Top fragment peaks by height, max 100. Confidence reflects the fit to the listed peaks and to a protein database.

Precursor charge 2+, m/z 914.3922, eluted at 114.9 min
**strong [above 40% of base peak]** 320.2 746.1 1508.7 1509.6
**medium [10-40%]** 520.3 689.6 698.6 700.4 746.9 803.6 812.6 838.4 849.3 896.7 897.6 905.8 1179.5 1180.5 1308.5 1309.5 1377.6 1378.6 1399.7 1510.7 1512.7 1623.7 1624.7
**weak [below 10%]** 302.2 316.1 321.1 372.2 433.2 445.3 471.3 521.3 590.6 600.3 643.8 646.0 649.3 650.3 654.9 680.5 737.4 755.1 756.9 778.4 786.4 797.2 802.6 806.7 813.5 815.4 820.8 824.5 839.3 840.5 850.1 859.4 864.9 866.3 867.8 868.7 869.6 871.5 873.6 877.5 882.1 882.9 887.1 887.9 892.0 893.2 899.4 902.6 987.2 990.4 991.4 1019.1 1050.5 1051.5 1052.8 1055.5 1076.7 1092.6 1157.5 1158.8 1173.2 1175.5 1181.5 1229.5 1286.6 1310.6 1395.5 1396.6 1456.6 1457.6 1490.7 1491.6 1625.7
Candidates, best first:
- [Gln->pyro-Glu]-QLM[Oxidation]VEHTPDEESIDW: 0.99
Modified residues: cyclisation to pyroglutamate on the N-terminus and oxidation on M3 | Monoisotopic mass: 1826.7669 Da | Error: +1.6 ppm | Matched intensity: 41% | Bond coverage: 11 of 14 | Organism: Homo sapiens
Peak assignments:
302.2,y2-H2O
320.2,y2
372.2,b3
433.2,y3
471.3,b4
520.3,y4
521.3,y4 M+1
600.3,b5
649.3,y5
650.3,y5 M+1
654.9,b11++
737.4,b6
755.1,b13++
778.4,y6
812.6,b14++
838.4,b7
839.3,b7 M+1
990.4,y8
991.4,y8 M+1
1050.5,b9
1179.5,b10
1180.5,b10 M+1
1308.5,b11
1309.5,b11 M+1
1377.6,b12-H2O
1395.5,b12
1396.6,b12 M+1
1456.6,y12
1490.7,b13-H2O
1491.6,b13-NH3
1508.7,b13
1623.7,b14

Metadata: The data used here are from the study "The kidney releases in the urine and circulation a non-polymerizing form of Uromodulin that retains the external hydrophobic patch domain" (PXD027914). Material from Homo sapiens was analysed. Sample details: method: Orbitrap Fusion Lumos, chymotrypsin digest, CID. Proteins were subjected to digestion with chymotrypsin. Method used for fragmentation: CID. Fragment masses are of low resolution, good to about 0.5 m/z.